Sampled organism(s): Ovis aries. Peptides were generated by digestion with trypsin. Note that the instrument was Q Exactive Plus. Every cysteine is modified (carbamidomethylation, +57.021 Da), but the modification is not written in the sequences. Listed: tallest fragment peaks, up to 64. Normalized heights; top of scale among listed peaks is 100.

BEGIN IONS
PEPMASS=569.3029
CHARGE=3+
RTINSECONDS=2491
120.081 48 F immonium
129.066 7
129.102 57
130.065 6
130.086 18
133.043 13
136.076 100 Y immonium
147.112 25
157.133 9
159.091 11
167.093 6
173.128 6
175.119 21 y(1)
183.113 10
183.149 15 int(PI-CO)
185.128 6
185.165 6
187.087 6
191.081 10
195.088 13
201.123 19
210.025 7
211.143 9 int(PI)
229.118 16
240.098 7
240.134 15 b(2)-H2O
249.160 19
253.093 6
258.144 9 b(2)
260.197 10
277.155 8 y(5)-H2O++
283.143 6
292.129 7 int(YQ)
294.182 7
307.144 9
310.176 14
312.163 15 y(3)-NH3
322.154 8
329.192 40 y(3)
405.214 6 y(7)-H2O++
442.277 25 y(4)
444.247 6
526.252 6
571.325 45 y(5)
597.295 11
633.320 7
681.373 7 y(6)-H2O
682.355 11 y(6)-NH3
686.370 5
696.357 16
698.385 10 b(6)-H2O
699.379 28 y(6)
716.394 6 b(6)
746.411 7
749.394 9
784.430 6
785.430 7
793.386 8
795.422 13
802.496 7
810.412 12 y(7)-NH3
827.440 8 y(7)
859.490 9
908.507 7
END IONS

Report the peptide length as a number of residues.
It contains 14 residues.

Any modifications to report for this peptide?
None to report.

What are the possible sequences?
EKPITFYQQELPGR (0.99)